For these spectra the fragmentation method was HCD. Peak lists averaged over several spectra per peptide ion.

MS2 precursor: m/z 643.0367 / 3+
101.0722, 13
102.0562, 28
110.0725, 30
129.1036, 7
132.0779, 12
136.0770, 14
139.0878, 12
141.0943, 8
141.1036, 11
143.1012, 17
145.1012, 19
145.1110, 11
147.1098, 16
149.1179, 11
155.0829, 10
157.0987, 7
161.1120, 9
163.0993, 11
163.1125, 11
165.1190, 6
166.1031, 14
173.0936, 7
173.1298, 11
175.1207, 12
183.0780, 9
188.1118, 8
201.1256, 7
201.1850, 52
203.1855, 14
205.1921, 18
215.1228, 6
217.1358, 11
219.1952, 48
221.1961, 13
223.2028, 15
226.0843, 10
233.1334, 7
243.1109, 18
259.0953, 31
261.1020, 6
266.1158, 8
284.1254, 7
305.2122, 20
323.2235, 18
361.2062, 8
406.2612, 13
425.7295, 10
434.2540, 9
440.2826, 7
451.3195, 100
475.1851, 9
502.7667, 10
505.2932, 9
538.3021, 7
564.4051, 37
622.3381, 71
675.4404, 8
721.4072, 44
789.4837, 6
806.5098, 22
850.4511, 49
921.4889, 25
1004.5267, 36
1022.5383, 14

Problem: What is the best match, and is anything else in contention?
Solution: [+304.2054]-TTDVEATVNQIK[+304.2054]
Assignment confidence: 0.99

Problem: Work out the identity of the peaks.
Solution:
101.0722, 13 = imm Q
102.0562, 28 = imm E
110.0725, 30 = none
129.1036, 7 = none
132.0779, 12 = none
136.0770, 14 = none
139.0878, 12 = none
141.0943, 8 = none
141.1036, 11 = none
143.1012, 17 = none
145.1012, 19 = none
145.1110, 11 = none
147.1098, 16 = none
149.1179, 11 = none
155.0829, 10 = none
157.0987, 7 = none
161.1120, 9 = none
163.0993, 11 = none
163.1125, 11 = none
165.1190, 6 = none
166.1031, 14 = none
173.0936, 7 = none
173.1298, 11 = none
175.1207, 12 = none
183.0780, 9 = none
188.1118, 8 = none
201.1256, 7 = none
201.1850, 52 = none
203.1855, 14 = none
205.1921, 18 = none
215.1228, 6 = none
217.1358, 11 = none
219.1952, 48 = none
221.1961, 13 = none
223.2028, 15 = none
226.0843, 10 = none
233.1334, 7 = none
243.1109, 18 = none
259.0953, 31 = none
261.1020, 6 = none
266.1158, 8 = none
284.1254, 7 = none
305.2122, 20 = intact tag
323.2235, 18 = none
361.2062, 8 = none
406.2612, 13 = b1
425.7295, 10 = none
434.2540, 9 = none
440.2826, 7 = none
451.3195, 100 = y1
475.1851, 9 = none
502.7667, 10 = none
505.2932, 9 = none
538.3021, 7 = none
564.4051, 37 = y2
622.3381, 71 = b3
675.4404, 8 = y3-NH3
721.4072, 44 = b4
789.4837, 6 = y4-NH3
806.5098, 22 = y4
850.4511, 49 = b5
921.4889, 25 = b6
1004.5267, 36 = b7-H2O
1022.5383, 14 = b7

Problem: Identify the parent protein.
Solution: 4-hydroxy-3-methylbut-2-en-1-yl diphosphate synthase (flavodoxin) (ispG, P62620), residues 38 to 49.

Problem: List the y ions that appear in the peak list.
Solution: y1, y2 and y4.